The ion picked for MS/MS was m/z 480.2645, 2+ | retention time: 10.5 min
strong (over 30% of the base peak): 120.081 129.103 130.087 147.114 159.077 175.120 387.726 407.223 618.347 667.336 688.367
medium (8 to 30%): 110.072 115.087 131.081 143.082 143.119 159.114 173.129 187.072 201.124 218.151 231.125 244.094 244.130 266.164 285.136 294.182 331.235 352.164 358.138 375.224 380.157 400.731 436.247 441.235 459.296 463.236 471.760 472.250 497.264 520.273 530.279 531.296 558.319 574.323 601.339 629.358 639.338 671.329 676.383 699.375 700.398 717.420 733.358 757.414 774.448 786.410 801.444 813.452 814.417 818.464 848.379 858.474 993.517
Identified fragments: 147.114 y1 +K; 218.151 y2 +A; 331.235 y3 +L; 459.296 y5 +GA; 574.323 y6 +D; 688.367 y7 +N; 801.444 y8 +I; 858.474 y9 +G; 159.077 b2 +TG; 129.103 y1-H2O; 130.087 y1-NH3; 201.124 y2-NH3; 131.081 a2; 244.094 int. DGA; 358.138 int. NDGA
Best hit: TGINDGALAK [confident]
PTMs: none; Molecular formula: C40H70N12O15; Monoisotopic mass: 958.5084 Da; Backbone bonds with an ion: 8 of 9; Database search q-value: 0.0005; Taxon: Acididesulfobacillus acetoxydans; Precursor neutral mass: 958.514 Da; Specificity: one end was not made by the enzyme

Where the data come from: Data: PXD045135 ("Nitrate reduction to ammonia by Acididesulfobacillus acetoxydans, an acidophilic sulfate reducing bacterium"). The analysed material came from Acididesulfobacillus acetoxydans. Cells sonicated, proteins reduced, alkylated, captured by protein aggregation capture, trypsin digested, C8 cleanup; nanoLC EASY-nLC1000 C18 50 min gradient, Orbitrap Exploris 480 DDA, MaxQuant LFQ. Digestion: trypsin. Instrument: Orbitrap Exploris 480; fragmentation: HCD.